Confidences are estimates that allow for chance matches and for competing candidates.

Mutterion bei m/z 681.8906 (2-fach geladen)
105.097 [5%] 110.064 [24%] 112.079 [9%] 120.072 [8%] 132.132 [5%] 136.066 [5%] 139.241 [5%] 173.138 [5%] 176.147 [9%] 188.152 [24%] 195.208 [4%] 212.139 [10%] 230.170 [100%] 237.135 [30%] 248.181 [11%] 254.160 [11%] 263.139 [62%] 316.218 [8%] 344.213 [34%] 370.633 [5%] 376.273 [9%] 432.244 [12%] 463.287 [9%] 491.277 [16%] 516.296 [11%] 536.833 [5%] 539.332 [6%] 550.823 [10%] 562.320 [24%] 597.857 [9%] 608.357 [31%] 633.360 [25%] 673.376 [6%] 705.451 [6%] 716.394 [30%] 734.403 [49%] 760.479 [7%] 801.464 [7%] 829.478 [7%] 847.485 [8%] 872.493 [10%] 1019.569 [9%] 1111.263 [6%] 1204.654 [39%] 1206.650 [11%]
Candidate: (tmt)-NFAATIPRPF (almost certain, 99%)
Modified residues: a TMT 6/10/11-plex tag on the N-terminus
Molecular formula: C62[13C]4H100N15[15N]O15
Error: +0.6 ppm
Backbone bonds with an ion: 7 of 9
Precursor neutral mass: 1361.767 Da
Peptide ends: one end was not made by the enzyme
Peak identities: tag ion = 230.170; PR internal = 254.160; y2 = 263.139; a1 = 316.218; b1 = 344.213; a2 = 463.287; b2 = 491.277; y4 = 516.296; b8^2+ = 550.823; b3 = 562.320; b4 = 633.360; precursor-NH3^2+ = 673.376; b5-H2O = 716.394; b5 = 734.403; y7 = 801.464; b6-H2O = 829.478; b6 = 847.485; y8 = 872.493; y9 = 1019.569

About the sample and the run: Sample from Homo sapiens. Recorded for this sample: material: secretome (cell culture supernatant). Protein cleavage by trypsin. Acquired on Q Exactive.